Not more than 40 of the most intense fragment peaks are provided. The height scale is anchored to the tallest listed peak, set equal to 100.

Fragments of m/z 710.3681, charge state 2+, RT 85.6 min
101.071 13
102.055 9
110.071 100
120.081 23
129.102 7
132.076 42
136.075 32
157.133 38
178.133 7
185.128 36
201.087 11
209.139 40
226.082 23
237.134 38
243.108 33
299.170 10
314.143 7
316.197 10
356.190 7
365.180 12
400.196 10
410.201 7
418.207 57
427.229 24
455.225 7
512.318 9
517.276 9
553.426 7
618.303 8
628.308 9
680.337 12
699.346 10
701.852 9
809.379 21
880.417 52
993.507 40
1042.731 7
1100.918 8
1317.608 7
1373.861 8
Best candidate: LANQLAEYVHVY [99%]
Mods: none
Precursor mass error: +1.6 ppm
Explained intensity: 76%
Organism: Brugia malayi
Neutral mass: 1418.722 Da
Termini: one end was not made by the enzyme
Stretches of unproven order: L1-A2, H10-Y12
Labelled peaks: 418.21 = y3, 517.28 = y4, 680.34 = y5, 809.38 = y6, 880.42 = y7, 993.51 = y8, 618.30 = y10(2+), 185.13 = b2, 299.17 = b3, 427.23 = b4, 400.20 = y3-H2O, 410.20 = b4-NH3, 157.13 = a2, 701.85 = prec-NH3(2+), 201.09 = AE internal, 209.14 = VH-CO internal, 237.13 = VH internal, 243.11 = NQ internal, 314.14 = ANQ internal, 356.19 = NQL internal, 101.07 = imm. Q, 102.06 = imm. E, 110.07 = imm. H, 136.08 = imm. Y

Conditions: The sample was obtained from Brugia malayi. Conditions of this sample: material: whole worms; time: adult female; treatment: PNGase F deglycosylation in 18O water; extract: total tryptic peptides (no enrichment). Enzyme used for proteolysis: trypsin. Fragment spectra were generated by HCD and measured on Q Exactive.